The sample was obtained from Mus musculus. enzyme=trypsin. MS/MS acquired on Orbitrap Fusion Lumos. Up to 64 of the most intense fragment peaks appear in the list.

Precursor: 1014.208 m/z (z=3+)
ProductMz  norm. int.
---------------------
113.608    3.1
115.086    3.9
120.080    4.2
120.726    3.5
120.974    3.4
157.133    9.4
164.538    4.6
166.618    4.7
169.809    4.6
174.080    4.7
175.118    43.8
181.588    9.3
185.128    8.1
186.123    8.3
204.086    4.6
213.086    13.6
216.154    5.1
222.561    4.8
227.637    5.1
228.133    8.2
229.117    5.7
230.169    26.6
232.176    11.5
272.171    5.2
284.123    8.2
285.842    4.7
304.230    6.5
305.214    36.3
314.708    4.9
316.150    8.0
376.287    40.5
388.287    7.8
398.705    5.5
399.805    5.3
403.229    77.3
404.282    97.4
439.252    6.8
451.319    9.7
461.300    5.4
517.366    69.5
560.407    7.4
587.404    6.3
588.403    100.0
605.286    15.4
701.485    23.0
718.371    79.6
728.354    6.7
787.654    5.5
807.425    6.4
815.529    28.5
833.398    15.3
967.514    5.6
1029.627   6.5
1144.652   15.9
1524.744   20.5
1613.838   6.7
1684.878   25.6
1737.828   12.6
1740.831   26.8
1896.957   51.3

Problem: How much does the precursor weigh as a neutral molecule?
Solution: The expression (m/z − 1.00728) × 3 evaluates to 3039.602 Da.

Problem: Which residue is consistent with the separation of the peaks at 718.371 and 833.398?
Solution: The spacing of 115.027 matches aspartate (D), whose residue mass is 115.027.

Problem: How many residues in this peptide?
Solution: The peptide is 22 residues long.

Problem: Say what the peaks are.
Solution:
  175.118 y1
  403.229 y3
  605.286 y5
  718.371 y6
  833.398 y7
  1613.838 y11
  807.425 y11^2
  1684.878 y12
  1896.957 y14
  404.282 b1
  517.366 b2
  588.403 b3
  701.485 b4
  815.529 b5
  1029.627 b7
  1144.652 b8
  376.287 a1
  560.407 a3
  157.133 int IA-CO
  185.128 int IA
  213.086 int DP
  228.133 int IN
  229.117 int DI
  284.123 int PDA
  316.150 int DIS
  305.214 whole tag

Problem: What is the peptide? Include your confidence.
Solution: (+304.21)-VIAINVDDPDAANYK(+304.21)DISDVER (prob. 99%)

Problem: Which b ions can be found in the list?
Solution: b1, b2, b3, b4, b5, b7 and b8.

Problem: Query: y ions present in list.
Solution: y1, y3, y5, y6, y7, y11, y12 and y14.

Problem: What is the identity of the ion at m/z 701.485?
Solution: m/z 701.485 is labelled b4, which refers to the first 4 residues (VIAI), charge 1+.